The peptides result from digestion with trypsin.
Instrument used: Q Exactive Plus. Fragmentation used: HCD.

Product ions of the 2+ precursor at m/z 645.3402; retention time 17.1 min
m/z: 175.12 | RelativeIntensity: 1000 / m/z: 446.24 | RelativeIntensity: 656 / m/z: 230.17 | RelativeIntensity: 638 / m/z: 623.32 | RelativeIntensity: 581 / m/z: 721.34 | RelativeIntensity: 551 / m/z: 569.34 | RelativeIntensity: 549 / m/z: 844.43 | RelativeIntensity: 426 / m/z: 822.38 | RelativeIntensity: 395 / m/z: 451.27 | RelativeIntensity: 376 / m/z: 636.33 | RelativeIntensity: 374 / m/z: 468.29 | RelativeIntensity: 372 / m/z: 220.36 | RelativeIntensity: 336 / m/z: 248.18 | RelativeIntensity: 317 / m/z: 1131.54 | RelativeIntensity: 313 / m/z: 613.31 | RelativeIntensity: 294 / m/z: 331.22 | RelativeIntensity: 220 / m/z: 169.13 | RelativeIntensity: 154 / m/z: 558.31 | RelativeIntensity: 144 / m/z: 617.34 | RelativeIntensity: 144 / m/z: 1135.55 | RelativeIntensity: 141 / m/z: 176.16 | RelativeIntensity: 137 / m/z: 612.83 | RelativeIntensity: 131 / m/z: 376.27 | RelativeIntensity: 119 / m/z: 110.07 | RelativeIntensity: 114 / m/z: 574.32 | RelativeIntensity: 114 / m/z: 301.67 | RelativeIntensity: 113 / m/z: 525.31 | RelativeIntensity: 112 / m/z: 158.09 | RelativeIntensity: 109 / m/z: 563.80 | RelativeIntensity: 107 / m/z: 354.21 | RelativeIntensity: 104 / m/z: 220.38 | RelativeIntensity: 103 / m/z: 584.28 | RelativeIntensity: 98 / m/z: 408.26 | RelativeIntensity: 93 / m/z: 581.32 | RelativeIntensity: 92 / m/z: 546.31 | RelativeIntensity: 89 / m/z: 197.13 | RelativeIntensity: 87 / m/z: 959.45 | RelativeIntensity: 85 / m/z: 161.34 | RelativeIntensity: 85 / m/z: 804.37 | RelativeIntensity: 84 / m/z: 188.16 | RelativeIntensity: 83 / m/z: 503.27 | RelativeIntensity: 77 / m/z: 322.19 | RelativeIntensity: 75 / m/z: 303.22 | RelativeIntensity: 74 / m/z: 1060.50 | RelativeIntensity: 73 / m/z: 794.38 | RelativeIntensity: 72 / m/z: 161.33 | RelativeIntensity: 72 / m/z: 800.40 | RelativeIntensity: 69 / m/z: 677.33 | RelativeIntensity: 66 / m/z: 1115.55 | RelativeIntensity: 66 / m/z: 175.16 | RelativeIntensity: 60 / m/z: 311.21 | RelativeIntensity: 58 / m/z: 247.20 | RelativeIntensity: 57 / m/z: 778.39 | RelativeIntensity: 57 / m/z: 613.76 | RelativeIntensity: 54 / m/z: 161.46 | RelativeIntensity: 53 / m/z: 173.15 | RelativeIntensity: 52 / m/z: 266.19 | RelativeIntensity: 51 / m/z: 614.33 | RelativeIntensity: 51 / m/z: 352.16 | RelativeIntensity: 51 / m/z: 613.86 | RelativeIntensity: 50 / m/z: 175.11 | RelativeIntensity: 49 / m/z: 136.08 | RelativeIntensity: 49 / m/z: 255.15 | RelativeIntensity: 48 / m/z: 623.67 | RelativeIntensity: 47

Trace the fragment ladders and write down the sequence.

The precursor ion (m/z 645.3402, charge 2+) has a neutral mass of 1288.666 Da.

y fragments, read from the C-terminus, starting with one water and one proton (19.018):
y1 175.12: +156.10 = R
y ion 468.29: +293.17 = possibly H + R
y ion 569.34: +101.05 = T
y ion 844.43: +275.09 = possibly M(+15.99) + Q
y ion 959.45: +115.02 = D
From: last y ion; to: whole peptide (MH+); difference: 330.22 = T with the terminal +229.16

Series: b; read from: N-terminus; start: a proton (1.007):
b1 331.22: +330.21 = T with the terminal +229.16
b2 446.24: +115.02 = D
b3 503.27: +57.03 = G
b ion 721.34: +218.07 = possibly A + M(+15.99), or M + S
b ion 822.38: +101.04 = T
b ion 1115.55: +293.17 = possibly H + R
MH+ - H2O - last b ion: 156.11 = R

Putting the steps together: [TMT6plex]-TDG[gap 218.07]T[gap 293.17]R. This is not a full sequence.

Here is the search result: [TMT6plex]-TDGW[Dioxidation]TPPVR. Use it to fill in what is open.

- W[Dioxidation]: calculated 218.069, observed 218.07
- PPV: calculated 293.174, observed 293.17
Peptide mass: 1288.661 Da (calculated).

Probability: 90%
Ion assignments: y(1) at 175.12 | b(2) at 446.24 | whole tag at 230.17 | b(4) at 721.34 | y(5) at 569.34 | y(7) at 844.43 | b(5) at 822.38 | y(4)-NH3 at 451.27 | prec-H2O 2+ at 636.33 | y(4) at 468.29 | b(1) at 331.22 | internal-PV-CO at 169.13 | y(1)-NH3 at 158.09 | y(3)-NH3 at 354.21 | internal-PV at 197.13 | y(8) at 959.45 | b(5)-H2O at 804.37 | b(3) at 503.27 | a(1) at 303.22 | a(5) at 794.38 | b(8) at 1115.55